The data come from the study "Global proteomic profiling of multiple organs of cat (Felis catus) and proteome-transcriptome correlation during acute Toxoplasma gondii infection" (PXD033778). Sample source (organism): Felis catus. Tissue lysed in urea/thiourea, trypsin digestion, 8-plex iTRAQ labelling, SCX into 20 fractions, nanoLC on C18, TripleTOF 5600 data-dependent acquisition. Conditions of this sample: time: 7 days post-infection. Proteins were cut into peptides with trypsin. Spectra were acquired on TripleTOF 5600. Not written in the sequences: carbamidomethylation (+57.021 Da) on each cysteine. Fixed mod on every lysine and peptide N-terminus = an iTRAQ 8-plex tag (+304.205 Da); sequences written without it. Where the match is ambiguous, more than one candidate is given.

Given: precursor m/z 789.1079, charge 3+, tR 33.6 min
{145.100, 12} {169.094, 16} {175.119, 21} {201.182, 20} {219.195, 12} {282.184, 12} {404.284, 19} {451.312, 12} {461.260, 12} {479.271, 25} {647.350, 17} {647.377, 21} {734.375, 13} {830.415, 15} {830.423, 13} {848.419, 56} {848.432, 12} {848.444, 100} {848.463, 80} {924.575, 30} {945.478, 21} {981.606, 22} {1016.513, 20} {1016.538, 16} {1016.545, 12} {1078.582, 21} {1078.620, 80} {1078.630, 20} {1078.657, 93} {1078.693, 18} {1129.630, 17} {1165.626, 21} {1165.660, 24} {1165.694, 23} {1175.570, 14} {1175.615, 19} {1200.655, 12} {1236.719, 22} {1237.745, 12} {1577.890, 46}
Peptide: SSPASNPALASPGPAQLQLVR - confident, 99%
Modifications: only the fixed ones
Error: -2.1 ppm
Intensity explained: 35%
Protein: KN motif and ankyrin repeat domains 3 (KANK3, A0ABI8ASA8)
Position in protein: 166-186
Labelled peaks: 175.119 y1, 282.184 internal PAL, 461.260 b2-H2O, 479.271 b2, 647.377 b4, 830.423 b6-H2O, 848.444 b6, 924.575 y8, 945.478 b7, 1016.538 b8, 1078.630 y10, 1129.630 b9, 1165.660 y11, 1200.655 b10, 1236.719 y12